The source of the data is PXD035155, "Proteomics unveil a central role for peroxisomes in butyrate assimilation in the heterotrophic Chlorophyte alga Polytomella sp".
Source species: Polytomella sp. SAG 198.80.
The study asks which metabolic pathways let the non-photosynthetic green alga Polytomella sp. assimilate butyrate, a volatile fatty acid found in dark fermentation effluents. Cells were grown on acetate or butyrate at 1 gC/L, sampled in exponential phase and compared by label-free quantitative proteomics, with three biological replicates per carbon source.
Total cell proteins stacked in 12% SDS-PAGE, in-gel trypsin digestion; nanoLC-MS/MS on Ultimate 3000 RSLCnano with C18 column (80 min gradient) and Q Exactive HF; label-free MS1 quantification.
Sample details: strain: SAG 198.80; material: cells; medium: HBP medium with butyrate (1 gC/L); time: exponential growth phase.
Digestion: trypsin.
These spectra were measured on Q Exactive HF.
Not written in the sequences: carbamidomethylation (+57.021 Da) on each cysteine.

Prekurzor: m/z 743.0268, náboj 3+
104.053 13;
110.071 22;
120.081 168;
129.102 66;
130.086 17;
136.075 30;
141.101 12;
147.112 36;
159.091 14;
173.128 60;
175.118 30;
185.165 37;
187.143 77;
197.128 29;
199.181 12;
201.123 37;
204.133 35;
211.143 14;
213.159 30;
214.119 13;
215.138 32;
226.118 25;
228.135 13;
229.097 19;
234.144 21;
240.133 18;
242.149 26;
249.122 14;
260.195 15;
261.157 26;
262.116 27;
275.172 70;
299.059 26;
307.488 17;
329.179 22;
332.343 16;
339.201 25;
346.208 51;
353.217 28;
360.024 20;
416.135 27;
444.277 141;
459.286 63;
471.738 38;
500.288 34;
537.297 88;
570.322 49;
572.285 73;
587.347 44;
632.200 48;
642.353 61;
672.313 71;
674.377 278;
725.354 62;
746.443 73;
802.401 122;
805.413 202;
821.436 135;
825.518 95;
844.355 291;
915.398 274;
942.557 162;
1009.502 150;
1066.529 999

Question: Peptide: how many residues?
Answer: Length: 23 residues.

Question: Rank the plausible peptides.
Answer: LVDTN[Deamidated]GAGDAFVGGFMSQLAAGK [probable, 90%]

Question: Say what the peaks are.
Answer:
- imm M, 104.053
- imm F, 120.081
- y1-H2O, 129.102
- y1-NH3, 130.086
- y1, 147.112
- a2, 185.165
- y2, 204.133
- b2, 213.159
- int VGG, 214.119
- int QL, 242.149
- int GGF, 262.116
- y3, 275.172
- y4-NH3, 329.179
- y4, 346.208
- y5, 459.286
- y6-NH3, 570.322
- y6, 587.347
- b7, 672.313
- y7, 674.377
- y8, 805.413
- b9, 844.355
- b10, 915.398
- y10, 1009.502
- y11, 1066.529